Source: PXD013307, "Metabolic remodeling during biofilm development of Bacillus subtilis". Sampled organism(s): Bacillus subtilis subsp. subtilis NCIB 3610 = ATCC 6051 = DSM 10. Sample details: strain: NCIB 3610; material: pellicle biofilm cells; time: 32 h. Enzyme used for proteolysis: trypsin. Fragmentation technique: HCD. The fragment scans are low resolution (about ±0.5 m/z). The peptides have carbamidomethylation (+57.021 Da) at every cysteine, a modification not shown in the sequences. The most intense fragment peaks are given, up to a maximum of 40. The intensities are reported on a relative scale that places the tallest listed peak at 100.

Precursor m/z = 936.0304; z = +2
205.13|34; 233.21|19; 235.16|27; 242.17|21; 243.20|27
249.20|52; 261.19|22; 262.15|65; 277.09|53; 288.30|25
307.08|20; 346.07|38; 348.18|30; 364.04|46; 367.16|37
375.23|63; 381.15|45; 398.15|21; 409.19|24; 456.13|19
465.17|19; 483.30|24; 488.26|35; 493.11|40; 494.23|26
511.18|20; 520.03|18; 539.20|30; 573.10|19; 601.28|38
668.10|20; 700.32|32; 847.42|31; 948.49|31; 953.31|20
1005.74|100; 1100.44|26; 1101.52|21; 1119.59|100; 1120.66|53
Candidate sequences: {"LYSFLQNGTFVLLSLR": "99%"}
PTMs: none
Chemical formula: C89H139N21O23
Error: +5.9 ppm
Bond coverage: 12 of 15
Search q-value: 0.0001
From protein: Uncharacterized aromatic compound monooxygenase YhjG (yhjG, O07561)
Protein's organism: Bacillus subtilis
Order taken from the database: L1-Y2, L5-Q6, L15-R16
Peak assignments:
205.13|34 (?); 233.21|19 (?); 235.16|27 (?); 242.17|21 (?); 243.20|27 (?)
249.20|52 (a2); 261.19|22 (?); 262.15|65 (?); 277.09|53 (b2); 288.30|25 (y2)
307.08|20 (?); 346.07|38 (b3-H2O); 348.18|30 (?); 364.04|46 (b3); 367.16|37 (?)
375.23|63 (y3); 381.15|45 (?); 398.15|21 (?); 409.19|24 (?); 456.13|19 (?)
465.17|19 (?); 483.30|24 (a4); 488.26|35 (y4); 493.11|40 (b4-H2O); 494.23|26 (?)
511.18|20 (b4); 520.03|18 (?); 539.20|30 (?); 573.10|19 (?); 601.28|38 (y5)
668.10|20 (?); 700.32|32 (y6); 847.42|31 (y7); 948.49|31 (y8); 953.31|20 (?)
1005.74|100 (y9); 1100.44|26 (?); 1101.52|21 (?); 1119.59|100 (y10); 1120.66|53 (y10 isotope)